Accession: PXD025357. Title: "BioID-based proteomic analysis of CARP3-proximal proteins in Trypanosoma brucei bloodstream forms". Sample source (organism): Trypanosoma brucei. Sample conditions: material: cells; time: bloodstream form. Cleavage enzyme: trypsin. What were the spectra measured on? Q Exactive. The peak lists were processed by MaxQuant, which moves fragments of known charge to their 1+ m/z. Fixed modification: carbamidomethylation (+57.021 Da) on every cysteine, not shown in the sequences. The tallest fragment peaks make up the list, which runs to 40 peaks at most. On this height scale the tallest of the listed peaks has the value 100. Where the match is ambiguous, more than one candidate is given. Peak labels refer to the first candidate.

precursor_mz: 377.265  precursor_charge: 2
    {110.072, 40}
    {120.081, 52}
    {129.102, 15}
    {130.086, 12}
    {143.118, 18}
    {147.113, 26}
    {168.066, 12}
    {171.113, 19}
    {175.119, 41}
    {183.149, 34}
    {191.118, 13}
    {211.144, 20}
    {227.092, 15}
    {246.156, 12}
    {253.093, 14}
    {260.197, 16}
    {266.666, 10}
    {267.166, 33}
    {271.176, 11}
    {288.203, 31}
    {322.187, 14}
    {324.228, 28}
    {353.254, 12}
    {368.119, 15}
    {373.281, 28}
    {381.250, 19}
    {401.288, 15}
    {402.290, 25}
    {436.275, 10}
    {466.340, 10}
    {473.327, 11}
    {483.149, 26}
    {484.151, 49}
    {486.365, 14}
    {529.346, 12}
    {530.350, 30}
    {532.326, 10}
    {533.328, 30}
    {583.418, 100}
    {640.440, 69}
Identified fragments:
* 147.11 = y1+
* 260.20 = y2+
* 373.28 = y3+
* 486.37 = y4+
* 583.42 = y5+
* 640.44 = y6+
* 171.11 = b2+
* 381.25 = b4+
* 129.10 = y1-H2O+
* 130.09 = y1-NH3+
* 143.12 = a2+
* 353.25 = a4+
* 324.23 = internal PIL
Putative IDs: {"LGPILIK": 0.99}
Elemental formula: C37H68N8O8
Calculated mass: 752.5160 Da
Taxon: Trypanosoma brucei
Precursor neutral mass: 752.515 Da